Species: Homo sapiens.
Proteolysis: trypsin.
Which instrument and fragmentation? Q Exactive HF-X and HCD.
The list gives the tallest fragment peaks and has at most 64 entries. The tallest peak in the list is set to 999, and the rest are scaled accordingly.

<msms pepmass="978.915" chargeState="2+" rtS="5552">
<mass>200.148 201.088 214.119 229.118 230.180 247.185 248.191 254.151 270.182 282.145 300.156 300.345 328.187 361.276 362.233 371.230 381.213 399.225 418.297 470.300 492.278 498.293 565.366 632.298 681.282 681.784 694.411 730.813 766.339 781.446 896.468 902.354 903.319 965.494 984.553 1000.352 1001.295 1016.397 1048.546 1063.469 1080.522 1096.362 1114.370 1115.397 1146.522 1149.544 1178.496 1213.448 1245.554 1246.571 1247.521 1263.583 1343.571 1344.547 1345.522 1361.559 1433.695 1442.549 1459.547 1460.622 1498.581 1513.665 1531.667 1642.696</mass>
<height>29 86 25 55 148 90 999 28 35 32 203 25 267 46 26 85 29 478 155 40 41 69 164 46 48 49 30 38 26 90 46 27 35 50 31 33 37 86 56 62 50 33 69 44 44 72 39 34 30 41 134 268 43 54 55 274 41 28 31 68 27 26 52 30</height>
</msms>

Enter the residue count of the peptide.
It has 17 residues.

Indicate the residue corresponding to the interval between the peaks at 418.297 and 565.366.
The spacing comes out at 147.069. That corresponds to phenylalanine (F), residue mass 147.068.

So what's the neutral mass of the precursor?
By the relation M = (m/z − 1.00728) × 2, M is 1955.815 Da.

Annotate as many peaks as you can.
248.191: y2
361.276: y3
418.297: y4
565.366: y5
694.411: y6
781.446: y7
896.468: y8
1063.469: y9
1178.496: y10
1459.547: y12
328.187: b3
399.225: b4
498.293: b5
230.180: y2-H2O
965.494: y9-H3PO4
1080.522: y10-H3PO4
1247.521: y11-H3PO4
1361.559: y12-H3PO4
681.282: y12-H3PO4++
1460.622: y13-H3PO4
730.813: y13-H3PO4++
1531.667: y14-H3PO4
766.339: y14-H3PO4++
381.213: b4-H2O
1498.581: b14-H3PO4
371.230: a4
470.300: a5
201.088: internal EA
214.119: internal VN
229.118: internal VE
282.145: internal VEA-H2O
300.156: internal VEA
681.784: y12-H3PO4++ iso1

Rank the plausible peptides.
VVEAVNS[Phospho]DS[Phospho]DSEFGIPK[Label:2H(4)]
How sure: confident

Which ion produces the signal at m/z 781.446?
Ion y7 is the peak at m/z 781.446: the last 7 residues (SEFGIPK), charge 1+.